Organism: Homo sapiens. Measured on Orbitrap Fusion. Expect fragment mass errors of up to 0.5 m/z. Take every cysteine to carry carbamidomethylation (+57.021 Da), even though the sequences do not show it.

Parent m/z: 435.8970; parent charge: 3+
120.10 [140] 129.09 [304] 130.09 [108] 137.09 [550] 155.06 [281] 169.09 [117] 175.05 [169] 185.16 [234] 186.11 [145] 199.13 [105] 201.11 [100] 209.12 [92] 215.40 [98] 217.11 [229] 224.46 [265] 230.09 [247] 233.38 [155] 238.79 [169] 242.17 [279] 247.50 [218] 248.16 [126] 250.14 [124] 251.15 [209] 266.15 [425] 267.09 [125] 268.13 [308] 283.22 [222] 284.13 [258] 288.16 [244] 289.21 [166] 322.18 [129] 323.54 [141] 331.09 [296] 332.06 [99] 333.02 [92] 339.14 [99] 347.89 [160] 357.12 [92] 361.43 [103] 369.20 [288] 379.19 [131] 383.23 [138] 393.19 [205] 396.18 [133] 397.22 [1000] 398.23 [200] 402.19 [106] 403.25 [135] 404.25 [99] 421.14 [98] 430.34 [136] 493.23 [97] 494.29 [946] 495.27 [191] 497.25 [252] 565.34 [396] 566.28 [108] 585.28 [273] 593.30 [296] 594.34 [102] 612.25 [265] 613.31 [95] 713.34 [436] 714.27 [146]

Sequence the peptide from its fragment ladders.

Converting the precursor at m/z 435.8970 (3+) to neutral mass gives 1304.669 Da.

y ions: C-terminus first, starting mass water plus a proton (19.018):
y(n) 155.06: +136.04 = residues not identified by this step
y(n) 284.13: +129.07 = E
y(n) 383.23: +99.10 = V
y(n) 497.25: +114.02 = N
y(n) 612.25: +115.00 = D
y(n) 713.34: +101.09 = T
From the last y ion to the whole peptide (MH+): 592.34 = residues not identified by this step

The b-ion series, read from the N-terminus, with a start of 1.007 (one proton):
b(n) 268.13: +267.12 = residues not identified by this step
b(n) 397.22: +129.09 = E
b(n) 494.29: +97.07 = P
b(n) 593.30: +99.01 = V

So far the sequence reads (267.12 Da)EPVTDNVE(136.04 Da), with masses in place of the unread parts.

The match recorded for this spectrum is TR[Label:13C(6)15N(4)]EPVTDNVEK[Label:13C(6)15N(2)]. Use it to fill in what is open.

TR[Label:13C(6)15N(4)] accounts for the 267.12 gap (calc. 267.157).
K[Label:13C(6)15N(2)] accounts for the 136.04 gap (calc. 136.109).
Its calculated mass is 1304.669 Da, and the precursor gives 1304.669.

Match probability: 99%
What each peak is: y1-H2O = 137.09 | y1 = 155.06 | b3++ = 199.13 | b2-H2O = 250.14 | b2-NH3 = 251.15 | y2-H2O = 266.15 | b2 = 268.13 | y2 = 284.13 | b6++ = 347.89 | y6++ = 357.12 | a3 = 369.20 | b3-H2O = 379.19 | y3 = 383.23 | b3 = 397.22 | b3 M+1 = 398.23 | b4 = 494.29 | b4 M+1 = 495.27 | y4 = 497.25 | b5 = 593.30 | b5 M+1 = 594.34 | y5 = 612.25 | y5 M+1 = 613.31 | y6 = 713.34 | y6 M+1 = 714.27